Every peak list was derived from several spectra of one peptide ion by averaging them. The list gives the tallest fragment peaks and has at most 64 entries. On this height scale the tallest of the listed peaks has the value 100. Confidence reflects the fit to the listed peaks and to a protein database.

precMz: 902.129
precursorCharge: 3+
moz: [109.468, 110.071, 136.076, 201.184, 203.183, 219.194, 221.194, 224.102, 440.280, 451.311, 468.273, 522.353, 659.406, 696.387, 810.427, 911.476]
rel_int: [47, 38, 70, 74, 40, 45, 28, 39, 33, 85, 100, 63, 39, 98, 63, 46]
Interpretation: (+304.21)-YLDNTFEGPSLYPEDHAK(+304.21)
Assignment confidence: probable
PTMs: an iTRAQ 8-plex tag on the N-terminus and an iTRAQ 8-plex tag on K18; Intensity explained: 70%; Bond coverage: 7 of 17; Order not shown by the fragments: L2-D3, F6-D15
Fragment ions: imm. H (110.071), imm. Y (136.076), a1 (440.280), y1 (451.311), b1 (468.273), y2 (522.353), y3 (659.406), b3 (696.387), b4 (810.427), b5 (911.476)

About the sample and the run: The sample originates from Arabidopsis thaliana. Fragmentation technique: HCD.